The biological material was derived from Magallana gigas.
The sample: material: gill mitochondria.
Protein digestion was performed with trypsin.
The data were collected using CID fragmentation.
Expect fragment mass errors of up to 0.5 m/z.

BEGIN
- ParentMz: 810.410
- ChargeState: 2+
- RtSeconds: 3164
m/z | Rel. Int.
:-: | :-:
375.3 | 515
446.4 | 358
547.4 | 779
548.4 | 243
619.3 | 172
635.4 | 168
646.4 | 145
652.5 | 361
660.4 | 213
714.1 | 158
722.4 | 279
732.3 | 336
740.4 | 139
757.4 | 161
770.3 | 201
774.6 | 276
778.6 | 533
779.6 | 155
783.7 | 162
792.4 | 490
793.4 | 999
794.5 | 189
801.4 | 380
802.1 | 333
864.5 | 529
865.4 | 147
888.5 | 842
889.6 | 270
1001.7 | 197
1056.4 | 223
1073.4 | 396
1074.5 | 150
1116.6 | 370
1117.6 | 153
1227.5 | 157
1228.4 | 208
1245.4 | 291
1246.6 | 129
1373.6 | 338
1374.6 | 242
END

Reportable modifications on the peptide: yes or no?
Yep: oxidation on M2.

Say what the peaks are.
- 888.5: y8
- 547.4: y5
- 375.3: y3
- 1073.4: b9
- 801.4: precursor-H2O++
- 1116.6: y10
- 446.4: y4
- 1373.6: y12
- 732.3: b6
- 1245.4: b11
- 774.6: y7
- 889.6: y8 iso1
- 548.4: y5 iso1
- 1374.6: y12 iso1
- 1056.4: b9-NH3
- 660.4: y6
- 1001.7: y9
- 619.3: b5
- 757.4: y7-NH3
- 1227.5: b11-H2O
- 1117.6: y10 iso1
- 1074.5: b9 iso1
- 1246.6: b11 iso1

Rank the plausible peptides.
VM[Oxidation]EQDINNLTASIR
Assignment confidence: firm, 99%

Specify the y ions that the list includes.
y3, y4, y5, y6, y7, y8, y9, y10 and y12.

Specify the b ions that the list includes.
b5, b6, b9 and b11.

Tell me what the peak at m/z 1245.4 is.
The signal at m/z 1245.4 is annotated b11: the first 11 residues (VMEQDINNLTA), charge 1+.

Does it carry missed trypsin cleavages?
None present.